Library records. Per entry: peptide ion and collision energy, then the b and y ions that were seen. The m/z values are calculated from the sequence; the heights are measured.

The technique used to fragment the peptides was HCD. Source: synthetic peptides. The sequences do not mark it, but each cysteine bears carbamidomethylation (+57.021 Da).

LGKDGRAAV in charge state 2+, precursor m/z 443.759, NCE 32
118.086  4 <y(1)>
171.113  6 <b(2)>
189.123  2 <y(2)>
299.208  1 <b(3)>
314.182  1 <b(6)^2>
349.701  2 <b(7)^2>
358.706  28 <y(7)^2>
385.219  5 <b(8)^2>
387.217  53 <y(8)^2>
414.235  4 <b(4)>
416.262  1 <y(4)>
473.283  35 <y(5)>
588.310  100 <y(6)>
698.394  1 <b(7)>
716.405  16 <y(7)>
769.432  2 <b(8)>
773.426  58 <y(8)>

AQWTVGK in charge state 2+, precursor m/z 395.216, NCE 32
147.113  19 <y(1)>
200.103  53 <b(2)>
204.134  100 <y(2)>
303.203  76 <y(3)>
386.182  1 <b(3)>
404.250  54 <y(4)>
590.330  75 <y(5)>
718.388  2 <y(6)>

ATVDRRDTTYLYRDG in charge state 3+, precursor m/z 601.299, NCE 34
173.092  31 <b(2)>
191.066  8 <y(2)>
347.167  6 <y(3)>
350.198  7 <b(6)^2>
387.187  4 <b(4)>
407.712  100 <b(7)^2>
458.236  13 <b(8)^2>
508.760  7 <b(9)^2>
510.231  25 <y(4)>
590.291  20 <b(10)^2>
623.315  34 <y(5)>
630.304  6 <y(10)^2>
646.833  31 <b(11)^2>
708.355  4 <y(11)^2>
728.365  13 <b(12)^2>
786.378  29 <y(6)>
887.426  11 <y(7)>
988.473  40 <y(8)>
1103.500  4 <y(9)>

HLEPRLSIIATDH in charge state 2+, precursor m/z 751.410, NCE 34
156.077  100 <y(1)>
251.150  27 <b(2)>
271.104  30 <y(2)>
372.151  16 <y(3)>
380.193  8 <b(3)>
417.235  2 <b(7)^2>
443.188  15 <y(4)>
473.777  5 <b(8)^2>
530.319  7 <b(9)^2>
556.273  5 <y(5)>
561.817  5 <y(10)^2>
565.838  6 <b(10)^2>
616.362  1 <b(11)^2>
626.338  2 <y(11)^2>
633.347  2 <b(5)>
673.875  10 <b(12)^2>
682.880  3 <y(12)^2>
833.463  2 <b(7)>
946.547  9 <b(8)>
1059.631  9 <b(9)>
1122.627  10 <y(10)>
1130.668  9 <b(10)>
1231.716  4 <b(11)>
1251.669  7 <y(11)>
1346.743  33 <b(12)>
1364.753  5 <y(12)>